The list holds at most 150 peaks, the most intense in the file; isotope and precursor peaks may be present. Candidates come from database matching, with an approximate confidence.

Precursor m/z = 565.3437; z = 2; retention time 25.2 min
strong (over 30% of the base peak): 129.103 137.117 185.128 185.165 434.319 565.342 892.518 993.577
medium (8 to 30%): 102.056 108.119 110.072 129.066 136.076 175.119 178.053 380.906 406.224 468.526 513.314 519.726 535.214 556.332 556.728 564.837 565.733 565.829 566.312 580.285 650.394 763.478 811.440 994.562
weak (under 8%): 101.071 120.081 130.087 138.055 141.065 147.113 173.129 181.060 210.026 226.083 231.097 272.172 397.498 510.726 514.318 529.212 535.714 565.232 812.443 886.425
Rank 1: K(+8.01)TEITDK(+8.01)LR(+10.01) (high)
Formula: C29[13C]18H86N6[15N]8O16
Calculated monoisotopic mass: 1128.6713 Da
Mass error: +1.4 ppm
Share of listed intensity explained: 32%
Backbone bonds with an ion: 6 of 8
From protein: RuvB-like 1 (RUVBL1, Q9Y265)
Residues whose order the peaks leave open: T5-D6, K7-L8
Peak identities:
185.128,y(1) +R(+10.01)
434.319,y(3) +K(+8.01)L
650.394,y(5) +TD
763.478,y(6) +I
892.518,y(7) +E
993.577,y(8) +T
556.332,prec-H2O++
565.342,prec++
102.056,immonium E

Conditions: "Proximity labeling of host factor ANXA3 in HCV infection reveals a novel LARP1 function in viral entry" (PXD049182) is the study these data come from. Conditions of this sample: organism: Homo sapiens; hepatitis C virus; strain: Huh7.5; material: cell lysate streptavidin pull-down; extract: biotinylated proteins, streptavidin enrichment, in-gel trypsin digest. The sample was digested using trypsin. Fragmentation was carried out by HCD, with Q Exactive as the instrument.